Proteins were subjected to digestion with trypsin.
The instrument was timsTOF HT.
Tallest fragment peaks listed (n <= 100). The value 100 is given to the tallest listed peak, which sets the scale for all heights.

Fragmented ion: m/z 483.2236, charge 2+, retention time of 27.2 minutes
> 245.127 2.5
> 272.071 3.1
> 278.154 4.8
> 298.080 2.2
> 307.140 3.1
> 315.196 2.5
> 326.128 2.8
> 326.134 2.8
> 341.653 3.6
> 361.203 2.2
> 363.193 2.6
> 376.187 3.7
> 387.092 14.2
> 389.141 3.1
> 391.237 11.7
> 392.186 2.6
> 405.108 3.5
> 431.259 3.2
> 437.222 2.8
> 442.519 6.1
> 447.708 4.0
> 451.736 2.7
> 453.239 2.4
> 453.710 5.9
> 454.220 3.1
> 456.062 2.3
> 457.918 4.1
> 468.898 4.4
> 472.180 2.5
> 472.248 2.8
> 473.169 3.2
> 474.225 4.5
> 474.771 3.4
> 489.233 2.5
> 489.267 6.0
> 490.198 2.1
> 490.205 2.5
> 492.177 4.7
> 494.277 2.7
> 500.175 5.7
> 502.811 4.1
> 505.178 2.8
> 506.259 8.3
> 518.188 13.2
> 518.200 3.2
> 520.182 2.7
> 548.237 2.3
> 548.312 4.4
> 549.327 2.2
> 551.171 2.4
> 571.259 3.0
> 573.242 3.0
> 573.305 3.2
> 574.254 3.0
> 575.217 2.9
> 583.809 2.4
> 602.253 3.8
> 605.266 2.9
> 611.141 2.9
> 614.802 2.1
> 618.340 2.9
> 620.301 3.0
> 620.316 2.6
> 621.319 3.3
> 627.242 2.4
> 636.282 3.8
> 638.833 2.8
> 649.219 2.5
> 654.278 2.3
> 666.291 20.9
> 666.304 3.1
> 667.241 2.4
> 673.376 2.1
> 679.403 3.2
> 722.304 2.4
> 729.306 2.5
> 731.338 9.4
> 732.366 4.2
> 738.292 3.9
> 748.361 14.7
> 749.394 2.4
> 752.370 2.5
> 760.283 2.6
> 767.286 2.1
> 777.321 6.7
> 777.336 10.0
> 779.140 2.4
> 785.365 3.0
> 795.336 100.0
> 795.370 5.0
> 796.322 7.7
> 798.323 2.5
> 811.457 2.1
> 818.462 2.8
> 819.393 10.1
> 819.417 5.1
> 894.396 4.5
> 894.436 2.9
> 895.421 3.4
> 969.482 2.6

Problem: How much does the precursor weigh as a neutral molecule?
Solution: Result 964.433 Da; calc: (m/z − 1.00728) × 2.

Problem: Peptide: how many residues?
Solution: Its length is 8 residues.

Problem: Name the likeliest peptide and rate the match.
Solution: AVEC[Carbamidomethyl]DLMK
Chance of being right: 0.99
Lower-ranked matches: n/a

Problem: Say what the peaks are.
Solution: 278.15 [y2], 391.24 [y3], 506.26 [y4], 666.29 [y5], 795.34 [y6], 894.40 [y7], 447.71 [y7++], 575.22 [b5], 489.23 [y4-NH3], 245.13 [y4-NH3++], 777.32 [y6-H2O], 474.23 [precursor-H2O++], 405.11 [EC[Carbamidomethyl]D internal], 518.19 [EC[Carbamidomethyl]DL internal]

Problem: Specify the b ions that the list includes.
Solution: b5.

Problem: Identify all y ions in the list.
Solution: y2, y3, y4, y5, y6 and y7.

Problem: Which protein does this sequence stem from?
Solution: SDR family oxidoreductase (NEF87_002424, A0ABY6HUL1), residues 65 to 72.

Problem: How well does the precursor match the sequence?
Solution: theoretical_mz=483.2252; error=-3.3 ppm.